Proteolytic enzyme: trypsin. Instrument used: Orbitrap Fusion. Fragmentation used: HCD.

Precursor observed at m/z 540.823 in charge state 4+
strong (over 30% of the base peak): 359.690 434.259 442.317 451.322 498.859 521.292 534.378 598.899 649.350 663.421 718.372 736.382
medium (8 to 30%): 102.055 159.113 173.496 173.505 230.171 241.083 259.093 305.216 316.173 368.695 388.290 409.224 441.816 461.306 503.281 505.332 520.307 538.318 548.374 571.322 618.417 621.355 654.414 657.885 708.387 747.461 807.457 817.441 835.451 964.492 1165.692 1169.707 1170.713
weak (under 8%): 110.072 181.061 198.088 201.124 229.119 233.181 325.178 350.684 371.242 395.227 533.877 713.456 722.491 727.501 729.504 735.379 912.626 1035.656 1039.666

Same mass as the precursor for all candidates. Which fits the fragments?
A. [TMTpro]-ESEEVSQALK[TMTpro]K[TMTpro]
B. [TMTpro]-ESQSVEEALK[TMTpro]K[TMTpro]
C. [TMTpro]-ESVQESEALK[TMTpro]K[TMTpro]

The answer is B, [TMTpro]-ESQSVEEALK[TMTpro]K[TMTpro]. Matched fragment ions of the b and y series: 7 for A, 12 for B and 8 for C.

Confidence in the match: almost certain
Ion assignments: 102.06 imm(E) | 201.12 VE-CO internal | 229.12 VE internal | 241.08 EE-H2O internal | 259.09 EE internal | 305.22 intact tag | 434.26 b1 | 442.32 y2^2+ | 451.32 y1 | 498.86 y3^2+ | 503.28 b2-H2O | 521.29 b2 | 534.38 y4^2+ | 598.90 y5^2+ | 621.36 a3 | 649.35 b3 | 654.41 y6-H2O^2+ | 663.42 y6^2+ | 708.39 a4 | 718.37 b4-H2O | 736.38 b4 | 747.46 y8-H2O^2+ | 807.46 a5 | 817.44 b5-H2O | 835.45 b5 | 964.49 b6